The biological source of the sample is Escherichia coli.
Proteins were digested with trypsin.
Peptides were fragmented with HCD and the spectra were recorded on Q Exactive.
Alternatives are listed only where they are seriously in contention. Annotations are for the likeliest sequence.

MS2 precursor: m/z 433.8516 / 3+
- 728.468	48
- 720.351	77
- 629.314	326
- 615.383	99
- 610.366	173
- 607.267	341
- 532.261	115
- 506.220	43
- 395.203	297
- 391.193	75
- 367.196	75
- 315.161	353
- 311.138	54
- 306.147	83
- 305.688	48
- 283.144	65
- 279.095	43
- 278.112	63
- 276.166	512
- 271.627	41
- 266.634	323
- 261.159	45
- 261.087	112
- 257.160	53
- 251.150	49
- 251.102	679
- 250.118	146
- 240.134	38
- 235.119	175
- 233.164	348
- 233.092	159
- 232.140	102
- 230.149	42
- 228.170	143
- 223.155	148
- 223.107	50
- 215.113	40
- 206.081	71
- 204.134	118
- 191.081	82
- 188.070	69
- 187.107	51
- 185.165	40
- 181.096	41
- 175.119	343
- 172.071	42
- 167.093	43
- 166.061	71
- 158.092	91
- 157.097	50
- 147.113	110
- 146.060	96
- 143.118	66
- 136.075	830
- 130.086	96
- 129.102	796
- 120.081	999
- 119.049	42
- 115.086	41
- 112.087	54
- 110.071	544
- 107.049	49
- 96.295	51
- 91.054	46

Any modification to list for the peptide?
Nope.

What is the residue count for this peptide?
Residue count: 10.

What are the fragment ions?
175.12 is y1 +R, 232.14 is y2 +G, 395.20 is y3 +Y, 532.26 is y4 +H, 266.63 is y4^2, 629.31 is y5 +P, 315.16 is y5^2, 279.10 is b2 +DY, 158.09 is y1-17, 215.11 is y2-17, 261.09 is b2-18, 251.10 is a2, 110.07 is imm. H, 112.09 is imm. R-17, 136.08 is imm. Y

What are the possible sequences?
1. DYNYDPHYGR (prob. 99%)
Looks chimeric with: FLTDDTR (2+), giving 261.16 is b2, 276.17 is y2, 391.19 is y3, 506.22 is y4, 607.27 is y5, 720.35 is y6